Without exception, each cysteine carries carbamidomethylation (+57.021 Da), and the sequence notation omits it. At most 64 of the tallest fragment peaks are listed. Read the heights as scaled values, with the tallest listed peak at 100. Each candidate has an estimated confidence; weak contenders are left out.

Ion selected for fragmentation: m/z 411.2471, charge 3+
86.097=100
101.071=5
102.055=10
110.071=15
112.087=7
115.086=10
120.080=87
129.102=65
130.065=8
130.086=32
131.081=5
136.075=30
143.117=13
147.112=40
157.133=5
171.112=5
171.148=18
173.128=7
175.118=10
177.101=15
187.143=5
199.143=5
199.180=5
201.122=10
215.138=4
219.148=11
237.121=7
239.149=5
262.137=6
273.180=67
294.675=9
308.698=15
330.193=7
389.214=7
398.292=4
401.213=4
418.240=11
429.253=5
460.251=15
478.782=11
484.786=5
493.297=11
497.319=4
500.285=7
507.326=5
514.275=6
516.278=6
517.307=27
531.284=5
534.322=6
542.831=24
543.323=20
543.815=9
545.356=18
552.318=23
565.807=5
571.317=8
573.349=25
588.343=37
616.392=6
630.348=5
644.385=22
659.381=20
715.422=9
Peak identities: Imm-L/I = 86.097 | Imm-F = 120.080 | y1-H2O = 129.102 | y1 = 147.112 | y5 = 588.343 | y1-NH3 = 130.086 | y4 = 517.307 | b5 = 573.349 | y10^2 = 542.831 | b6 = 644.385 | y6 = 659.381 | a5 = 545.356 | int. GL-CO = 143.117 | y3 = 418.240 | a2 = 219.148 | y9^2 = 493.297 | y5^2 = 294.675 | b7 = 715.422 | y5-NH3 = 571.317 | y6^2 = 330.193 | y4-NH3 = 500.285 | Imm-R-NH3 = 112.087 | y2 = 262.137 | y10-NH3^2 = 534.322 | a6 = 616.392 | int. GL = 171.112 | y9-NH3^2 = 484.786 | y3-NH3 = 401.213
Candidate sequences:
1. FVRGLAAVRDK, 0.99
Modifications: none
Elemental formula: C55H94N18O14
Cleavages seen: 8 of 10
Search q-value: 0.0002
Observed mass: 1230.719 Da
Residues the ladder does not order: R3-L5

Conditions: The peptides result from digestion with trypsin. Fragment spectra were generated by HCD and measured on Q Exactive Plus.